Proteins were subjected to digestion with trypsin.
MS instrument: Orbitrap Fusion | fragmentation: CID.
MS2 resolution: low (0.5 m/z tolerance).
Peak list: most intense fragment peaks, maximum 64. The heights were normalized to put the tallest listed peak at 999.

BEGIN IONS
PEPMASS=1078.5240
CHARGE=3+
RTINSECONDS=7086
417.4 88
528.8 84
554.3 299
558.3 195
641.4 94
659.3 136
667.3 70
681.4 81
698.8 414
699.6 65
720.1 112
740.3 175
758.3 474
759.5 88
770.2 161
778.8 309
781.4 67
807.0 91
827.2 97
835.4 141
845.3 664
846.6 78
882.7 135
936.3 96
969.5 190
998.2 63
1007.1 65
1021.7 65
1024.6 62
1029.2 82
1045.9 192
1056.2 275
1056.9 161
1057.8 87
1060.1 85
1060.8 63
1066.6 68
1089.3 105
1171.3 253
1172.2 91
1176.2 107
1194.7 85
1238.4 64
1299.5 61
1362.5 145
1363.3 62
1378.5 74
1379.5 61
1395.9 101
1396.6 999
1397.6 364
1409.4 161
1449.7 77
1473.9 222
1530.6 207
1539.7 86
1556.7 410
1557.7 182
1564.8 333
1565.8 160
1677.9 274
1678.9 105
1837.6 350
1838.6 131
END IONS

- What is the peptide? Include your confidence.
  (+229.16)-NTITVSPFSGESDIC(+57.02)PQDSSTNIHELR - near certain

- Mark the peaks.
  554.3 y4
667.3 y5
781.4 y6
969.5 y8
528.8 y9++
1171.3 y10
1299.5 y11
1396.6 y12
698.8 y12++
1556.7 y13
778.8 y13++
835.4 y14++
936.3 y16++
1238.4 y22++
558.3 b3
659.3 b4
758.3 b5
845.3 b6
1362.5 b11
1449.7 b12
1564.8 b13
1677.9 b14
1837.6 b15
1409.4 b24++
1473.9 b25++
1530.6 b26++
1378.5 y12-H2O
1539.7 y13-NH3
641.4 b4-H2O
740.3 b5-H2O
417.4 y3 or a2
1089.3 b18++ or b8
759.5 b5 isotope
1172.2 y10 isotope
1397.6 y12 isotope
1557.7 y13 isotope
1565.8 b13 isotope
1678.9 b14 isotope
1838.6 b15 isotope

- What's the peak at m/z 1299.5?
  Peak m/z 1299.5 -> y11: the last 11 residues (QDSSTNIHELR), charge 1+.

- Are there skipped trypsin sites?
  None present.

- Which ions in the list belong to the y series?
  y4, y5, y6, y8, y9, y10, y11, y12, y13, y14, y16 and y22.